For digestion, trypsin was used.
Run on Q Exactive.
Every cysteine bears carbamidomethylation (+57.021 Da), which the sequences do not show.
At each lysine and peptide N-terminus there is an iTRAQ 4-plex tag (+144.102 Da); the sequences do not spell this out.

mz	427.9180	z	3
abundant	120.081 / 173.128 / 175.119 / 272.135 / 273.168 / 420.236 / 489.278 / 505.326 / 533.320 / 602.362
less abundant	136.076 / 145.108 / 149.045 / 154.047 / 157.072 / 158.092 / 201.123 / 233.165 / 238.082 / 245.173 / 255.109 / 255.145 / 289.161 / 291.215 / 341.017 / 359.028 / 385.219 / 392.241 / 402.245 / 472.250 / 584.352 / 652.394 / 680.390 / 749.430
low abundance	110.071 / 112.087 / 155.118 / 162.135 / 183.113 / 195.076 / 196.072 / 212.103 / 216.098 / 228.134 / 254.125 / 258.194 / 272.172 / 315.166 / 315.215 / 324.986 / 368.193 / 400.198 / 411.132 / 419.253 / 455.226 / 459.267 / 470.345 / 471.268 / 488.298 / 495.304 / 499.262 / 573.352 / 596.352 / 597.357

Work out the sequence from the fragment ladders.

The neutral mass calculated from the precursor m/z 427.9180 and charge 3+ is 1280.732 Da.

The y ions, taken from the C-terminus, build up from water plus a proton (19.018):
y1 175.119: +156.101 = R
y2 289.161: +114.042 = N
y3 402.245: +113.084 = L/I
y4 489.278: +87.033 = S
y5 602.362: +113.084 = L/I
y6 749.430: +147.068 = F
From the final y ion to the full peptide (MH+): 532.31 = an unresolved gap

The b series is read from the N-terminus and starts from a proton (1.007):
b1 273.168: +272.161 = Q with the terminal +144.10
b2 420.236: +147.068 = F
b3 533.320: +113.084 = L/I
b4 680.390: +147.070 = F

The peptide that matches is QFLFLSINR, with a calculated mass of 1280.736 Da. Telling L from I takes more than these masses.

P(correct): 99%
What each peak is:
y4: 489.278
immonium F: 120.081
b2: 420.236
b3: 533.320
b1: 273.168
y1: 175.119
int LS-CO: 173.128
y2-NH3: 272.135
y5: 602.362
a3: 505.326
y3: 402.245
y2: 289.161
intact tag: 145.108
int LS: 201.123
b4: 680.390
a2: 392.241
y1-NH3: 158.092
a4: 652.394
a1: 245.173
y4-NH3: 472.250
y5-H2O: 584.352
y6: 749.430
y3-NH3: 385.219
y4-H2O: 471.268
immonium R-NH3: 112.087
int SIN: 315.166
int LS-H2O: 183.113
int IN: 228.134